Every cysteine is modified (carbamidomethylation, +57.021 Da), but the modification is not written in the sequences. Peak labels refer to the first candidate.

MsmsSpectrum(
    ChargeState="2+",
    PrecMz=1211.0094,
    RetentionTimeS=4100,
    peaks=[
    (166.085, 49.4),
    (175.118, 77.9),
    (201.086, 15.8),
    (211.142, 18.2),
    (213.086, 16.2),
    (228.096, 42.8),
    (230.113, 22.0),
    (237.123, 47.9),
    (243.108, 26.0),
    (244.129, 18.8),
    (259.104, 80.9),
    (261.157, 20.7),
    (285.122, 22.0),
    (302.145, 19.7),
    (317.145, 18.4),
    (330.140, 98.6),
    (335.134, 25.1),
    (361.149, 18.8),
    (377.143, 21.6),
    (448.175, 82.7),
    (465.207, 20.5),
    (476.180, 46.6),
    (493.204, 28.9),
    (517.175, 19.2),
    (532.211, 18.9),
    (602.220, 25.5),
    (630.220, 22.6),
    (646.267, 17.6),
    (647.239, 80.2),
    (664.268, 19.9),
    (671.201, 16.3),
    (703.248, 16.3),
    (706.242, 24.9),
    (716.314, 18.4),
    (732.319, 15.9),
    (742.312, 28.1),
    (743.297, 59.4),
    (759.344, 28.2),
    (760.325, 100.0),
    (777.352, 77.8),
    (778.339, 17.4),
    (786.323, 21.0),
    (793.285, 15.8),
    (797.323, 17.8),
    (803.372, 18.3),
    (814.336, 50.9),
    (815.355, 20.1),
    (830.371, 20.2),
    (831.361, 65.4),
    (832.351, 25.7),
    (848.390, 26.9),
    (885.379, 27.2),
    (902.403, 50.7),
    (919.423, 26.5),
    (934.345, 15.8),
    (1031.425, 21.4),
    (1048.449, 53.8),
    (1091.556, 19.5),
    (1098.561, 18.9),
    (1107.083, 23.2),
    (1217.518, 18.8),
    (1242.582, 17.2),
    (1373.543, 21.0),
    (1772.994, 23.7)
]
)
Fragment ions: y1 166.085; y2 237.123; y13 1373.543; b3 259.104; b4 330.140; b5 493.204; b7 664.268; b8 777.352; b9 848.390; b10 919.423; b5-NH3 476.180; b6-H2O 532.211; b7-NH3 647.239; b8-H2O 759.344; b8-NH3 760.325; b9-H2O 830.371; b9-NH3 831.361; b10-NH3 902.403; b12-NH3 1217.518; a4 302.145; a5 465.207; int(AE) 201.086; int(SAA) 230.113; int(NQ) 243.108; int(SSAA) 317.145; int(YGN) 335.134
Shortlist:
1. SGNAYGNLAAEWGSM[Oxidation]NQGDSSAAF [90%]
Calculated mass: 2419.9975 Da
Mass error: +2.8 ppm
Bond coverage: 10 of 23
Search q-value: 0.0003
From protein: Uncharacterized protein (PHATRDRAFT_49957, B7GCF7)
Species: Phaeodactylum tricornutum
Stretches of unproven order: S1-N3, G6-N7, W12-A22

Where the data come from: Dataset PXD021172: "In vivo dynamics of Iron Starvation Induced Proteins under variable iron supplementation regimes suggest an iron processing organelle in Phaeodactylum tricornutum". Species sampled: Phaeodactylum tricornutum. Sample details: material: cells. The sample was digested using trypsin. Instrument | Q Exactive Plus.